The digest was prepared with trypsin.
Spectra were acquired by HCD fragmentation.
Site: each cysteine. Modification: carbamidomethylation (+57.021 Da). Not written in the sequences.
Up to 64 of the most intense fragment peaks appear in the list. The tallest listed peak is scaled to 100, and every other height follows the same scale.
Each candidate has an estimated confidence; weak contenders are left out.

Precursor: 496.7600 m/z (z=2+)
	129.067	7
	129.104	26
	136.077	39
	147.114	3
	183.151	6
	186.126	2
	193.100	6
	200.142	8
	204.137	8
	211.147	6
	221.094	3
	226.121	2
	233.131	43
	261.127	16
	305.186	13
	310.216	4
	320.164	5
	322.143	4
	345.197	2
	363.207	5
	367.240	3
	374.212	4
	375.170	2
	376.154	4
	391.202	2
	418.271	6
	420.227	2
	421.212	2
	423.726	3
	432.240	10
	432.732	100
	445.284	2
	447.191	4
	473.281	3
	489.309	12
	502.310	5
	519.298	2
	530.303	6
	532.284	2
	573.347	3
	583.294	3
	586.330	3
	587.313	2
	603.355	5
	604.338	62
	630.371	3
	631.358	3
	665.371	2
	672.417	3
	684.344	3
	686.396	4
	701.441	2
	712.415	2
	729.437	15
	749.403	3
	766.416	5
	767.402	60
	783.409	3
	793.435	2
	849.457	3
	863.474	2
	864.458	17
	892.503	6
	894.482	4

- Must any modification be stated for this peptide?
  Yes. The peptide carries the following: deamidation on N5.

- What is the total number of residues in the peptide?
  The peptide has 10 residues.

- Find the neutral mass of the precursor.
  991.505 Da, calculated as (m/z − 1.00728) × 2.

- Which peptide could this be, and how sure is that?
    GAPYN[Deamidated]ALTGK, probability 99%

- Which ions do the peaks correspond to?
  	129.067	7 b(2)
	129.104	26 y(1)-H2O
	136.077	39 immonium Y
	147.114	3 y(1)
	183.151	6 ?
	186.126	2 y(2)-H2O
	193.100	6 ?
	200.142	8 ?
	204.137	8 y(2)
	211.147	6 ?
	221.094	3 ?
	226.121	2 b(3)
	233.131	43 int(PY-CO)
	261.127	16 int(PY)
	305.186	13 y(3)
	310.216	4 ?
	320.164	5 ?
	322.143	4 ?
	345.197	2 ?
	363.207	5 ?
	367.240	3 ?
	374.212	4 ?
	375.170	2 ?
	376.154	4 int(PYN[Deamidated])
	391.202	2 ?
	418.271	6 y(4)
	420.227	2 ?
	421.212	2 ?
	423.726	3 y(8)-H2O^2
	432.240	10 ?
	432.732	100 y(8)^2
	445.284	2 ?
	447.191	4 int(APYN[Deamidated])
	473.281	3 ?
	489.309	12 y(5)
	502.310	5 ?
	519.298	2 ?
	530.303	6 ?
	532.284	2 ?
	573.347	3 ?
	583.294	3 ?
	586.330	3 y(6)-H2O
	587.313	2 y(6)-NH3
	603.355	5 ?
	604.338	62 y(6)
	630.371	3 ?
	631.358	3 ?
	665.371	2 ?
	672.417	3 ?
	684.344	3 ?
	686.396	4 ?
	701.441	2 ?
	712.415	2 ?
	729.437	15 ?
	749.403	3 ?
	766.416	5 ?
	767.402	60 y(7)
	783.409	3 ?
	793.435	2 ?
	849.457	3 ?
	863.474	2 ?
	864.458	17 y(8)
	892.503	6 ?
	894.482	4 ?

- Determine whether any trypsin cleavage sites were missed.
  No missed cleavages.

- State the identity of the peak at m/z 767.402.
  The identity of the m/z 767.402 peak is y(7): the last 7 residues (YNALTGK), charge 1+.

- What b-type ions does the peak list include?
  b2 and b3.